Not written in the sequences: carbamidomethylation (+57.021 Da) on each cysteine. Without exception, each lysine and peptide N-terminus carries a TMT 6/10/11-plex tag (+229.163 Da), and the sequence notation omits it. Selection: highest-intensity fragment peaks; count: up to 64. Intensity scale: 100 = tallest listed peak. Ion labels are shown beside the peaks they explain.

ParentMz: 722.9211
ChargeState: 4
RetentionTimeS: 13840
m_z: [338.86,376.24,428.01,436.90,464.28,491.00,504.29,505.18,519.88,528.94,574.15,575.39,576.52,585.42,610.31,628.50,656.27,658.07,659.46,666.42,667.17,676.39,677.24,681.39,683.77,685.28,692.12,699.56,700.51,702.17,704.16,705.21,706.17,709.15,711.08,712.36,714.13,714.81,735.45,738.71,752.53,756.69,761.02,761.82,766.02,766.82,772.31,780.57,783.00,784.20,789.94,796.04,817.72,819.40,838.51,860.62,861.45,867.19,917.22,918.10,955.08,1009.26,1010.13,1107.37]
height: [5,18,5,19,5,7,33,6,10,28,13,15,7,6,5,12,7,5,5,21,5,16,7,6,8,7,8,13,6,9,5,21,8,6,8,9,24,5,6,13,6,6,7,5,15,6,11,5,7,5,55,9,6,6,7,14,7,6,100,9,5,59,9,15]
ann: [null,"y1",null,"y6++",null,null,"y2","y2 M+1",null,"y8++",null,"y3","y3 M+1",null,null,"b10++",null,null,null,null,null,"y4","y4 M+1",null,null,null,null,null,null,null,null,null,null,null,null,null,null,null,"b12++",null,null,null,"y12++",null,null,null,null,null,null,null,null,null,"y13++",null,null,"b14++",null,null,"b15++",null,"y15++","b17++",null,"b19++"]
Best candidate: LPAGDALLQM[Oxidation]ITIHLPSPVTAQK (firm, 99%)
Formula: C125[13C]8H224N30[15N]2O36S | Theoretical neutral mass: 2887.6611 Da | Precursor mass error: -2.0 ppm | Bonds covered: 11 of 22 | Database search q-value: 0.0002 | Source protein: Elongation factor 2 (Eef2, P05197) | Precursor neutral mass: 2887.655 Da | Peptide ends: one end was not made by the enzyme | Order taken from the database: L1-L8, Q9-M10, I13-H14, P16-S17, P18-V19

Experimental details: organism=Rattus norvegicus. Rats were fed a choline-deficient L-amino acid-defined (CDAA) diet with cholesterol to induce NASH or a choline-supplemented (CSAA) control diet, and liver and plasma were profiled by TMT proteomics at 12 weeks to find fibrosis-predictive plasma biomarkers. Healthy and diseased animals were distributed equally across TMT plexes, and the results were integrated with liver RNA-Seq and histology. The digesting enzyme was trypsin. The instrument was Orbitrap Fusion Lumos, and the fragmentation method was CID. Fragment m/z values are accurate only to about 0.5.